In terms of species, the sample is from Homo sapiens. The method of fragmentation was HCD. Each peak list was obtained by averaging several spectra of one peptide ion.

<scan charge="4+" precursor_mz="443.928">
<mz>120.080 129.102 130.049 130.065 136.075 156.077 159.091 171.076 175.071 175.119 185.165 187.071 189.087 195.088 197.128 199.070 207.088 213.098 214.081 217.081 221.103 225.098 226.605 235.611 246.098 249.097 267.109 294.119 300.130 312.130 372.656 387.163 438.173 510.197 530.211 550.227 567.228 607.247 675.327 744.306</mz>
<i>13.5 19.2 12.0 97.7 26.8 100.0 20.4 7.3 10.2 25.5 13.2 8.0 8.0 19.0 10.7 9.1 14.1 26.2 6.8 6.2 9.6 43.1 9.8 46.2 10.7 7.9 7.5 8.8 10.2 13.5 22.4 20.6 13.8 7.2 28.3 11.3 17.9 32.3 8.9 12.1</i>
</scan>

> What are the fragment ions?
156.077 -> y1, 225.098 -> b2, 607.247 -> y6, 530.211 -> y10(2+), 136.075 -> Imm-Y, 213.098 -> y2, 372.656 -> y7(2+), 387.163 -> y4, 159.091 -> Imm-W, 195.088 -> y2-18, 567.228 -> b5-18, 207.088 -> b2-18, 312.130 -> b3, 744.306 -> y7, 550.227 -> y5, 300.130 -> y3, 175.071 -> SS internal, 199.070 -> SE-18 internal, 294.119 -> b3-18, 189.087 -> SE-28 internal, 187.071 -> EG internal, 249.097 -> EH-18 internal, 267.109 -> EH internal, 217.081 -> SE internal

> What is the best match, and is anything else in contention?
HSSWSEGEEHGYSSGH, 0.99

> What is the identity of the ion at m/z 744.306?
Peak m/z 744.306 -> y7: the last 7 residues (HGYSSGH), charge 1+.